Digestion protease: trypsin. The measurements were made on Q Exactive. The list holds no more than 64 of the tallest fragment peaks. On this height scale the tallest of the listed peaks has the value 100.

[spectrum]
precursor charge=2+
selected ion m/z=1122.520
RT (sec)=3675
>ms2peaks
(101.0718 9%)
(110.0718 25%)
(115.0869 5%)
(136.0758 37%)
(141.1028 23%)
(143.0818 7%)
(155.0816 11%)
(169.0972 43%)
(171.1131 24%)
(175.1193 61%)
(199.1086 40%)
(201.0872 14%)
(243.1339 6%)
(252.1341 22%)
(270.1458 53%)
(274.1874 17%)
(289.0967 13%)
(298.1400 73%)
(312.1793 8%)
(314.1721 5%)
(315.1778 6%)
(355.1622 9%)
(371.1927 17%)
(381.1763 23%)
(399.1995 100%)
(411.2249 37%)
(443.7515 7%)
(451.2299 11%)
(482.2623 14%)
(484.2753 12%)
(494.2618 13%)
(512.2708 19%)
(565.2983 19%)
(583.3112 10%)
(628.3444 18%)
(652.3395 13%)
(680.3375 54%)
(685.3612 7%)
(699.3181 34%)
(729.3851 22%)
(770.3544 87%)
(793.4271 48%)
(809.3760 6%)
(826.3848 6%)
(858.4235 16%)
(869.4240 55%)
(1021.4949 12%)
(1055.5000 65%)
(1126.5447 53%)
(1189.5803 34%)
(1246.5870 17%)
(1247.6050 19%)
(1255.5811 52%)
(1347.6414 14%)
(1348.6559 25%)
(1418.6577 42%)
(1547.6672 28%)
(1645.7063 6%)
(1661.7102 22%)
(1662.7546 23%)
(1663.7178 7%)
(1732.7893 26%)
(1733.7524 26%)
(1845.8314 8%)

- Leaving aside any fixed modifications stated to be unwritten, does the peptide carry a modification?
  Nope.

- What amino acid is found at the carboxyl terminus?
  R, arginine.

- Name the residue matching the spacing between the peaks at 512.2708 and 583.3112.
  With a residue mass of 71.0371, alanine (A) matches the gap of 71.0404.

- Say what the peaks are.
  H immonium: 110.07
Y immonium: 136.08
int. PA-CO: 141.10
int. PA: 169.10
a2: 171.11
y1: 175.12
b2: 199.11
int. AE: 201.09
int. EL: 243.13
b3-H2O: 252.13
b3: 270.15
int. PAE: 298.14
y2: 312.18
int. AEL: 314.17
b4-H2O: 381.18
int. PAEL: 411.22
int. PAELA: 482.26
a5: 484.28
b5-H2O: 494.26
b5: 512.27
b6-H2O: 565.30
b6: 583.31
b7-NH3: 680.34
y6: 699.32
y7: 770.35
b8-NH3: 809.38
b8: 826.38
y8: 869.42
y9: 1055.50
y10: 1126.54
y11: 1255.58
y12: 1418.66
y13: 1547.67
y14: 1661.71
y15: 1732.79
b17: 1845.83

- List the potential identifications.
  TPAELANEYEAWVAANDSHR
P(correct): 0.99
Likely also present: AAAESLHIPLQEGVYC(+57.02)QFTGPAYETPQEVR [z=3] - b2 143.08, y2 274.19, y5 628.34, y6 729.39, b8 793.43, y8 1021.49, y10 1189.58